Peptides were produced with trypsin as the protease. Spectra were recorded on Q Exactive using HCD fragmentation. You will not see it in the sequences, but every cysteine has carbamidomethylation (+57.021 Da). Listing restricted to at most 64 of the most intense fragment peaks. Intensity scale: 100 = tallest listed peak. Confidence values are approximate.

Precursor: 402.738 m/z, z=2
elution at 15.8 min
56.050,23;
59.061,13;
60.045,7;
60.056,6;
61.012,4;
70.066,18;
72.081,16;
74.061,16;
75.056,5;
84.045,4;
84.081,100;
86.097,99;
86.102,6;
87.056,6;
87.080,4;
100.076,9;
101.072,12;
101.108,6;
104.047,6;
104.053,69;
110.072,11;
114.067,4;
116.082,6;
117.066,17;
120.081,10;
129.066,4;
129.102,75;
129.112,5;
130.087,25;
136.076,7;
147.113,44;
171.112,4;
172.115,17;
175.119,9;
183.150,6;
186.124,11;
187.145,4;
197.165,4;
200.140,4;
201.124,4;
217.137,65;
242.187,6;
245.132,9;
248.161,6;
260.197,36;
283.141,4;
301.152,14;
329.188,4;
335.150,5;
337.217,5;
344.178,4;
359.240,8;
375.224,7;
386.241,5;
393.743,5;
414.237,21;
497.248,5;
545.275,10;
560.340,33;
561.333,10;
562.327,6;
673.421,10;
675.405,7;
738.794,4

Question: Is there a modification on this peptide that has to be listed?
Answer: No, none to report.

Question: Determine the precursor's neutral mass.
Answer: It is 803.461 Da, since (m/z − 1.00728) × 2 gives that value.

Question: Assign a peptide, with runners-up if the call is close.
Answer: MLGKDIK, 0.98

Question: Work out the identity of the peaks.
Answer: 84.081: imm. K-17, 86.097: imm. L/I, 101.108: imm. K, 104.053: imm. M, 129.102: y1-18, 130.087: y1-17, 147.113: y1, 171.112: int LG, 186.124: int GK, 217.137: a2, 242.187: y2-18, 245.132: b2, 260.197: y2, 301.152: int GKD, 337.217: y6(2+), 375.224: y3, 414.237: int LGKD, 545.275: b5, 560.340: y5, 673.421: y6

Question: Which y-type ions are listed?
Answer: y1, y2, y3, y5 and y6.

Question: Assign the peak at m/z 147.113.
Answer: That's y1 at m/z 147.113, in other words the last residue (K), charge 1+.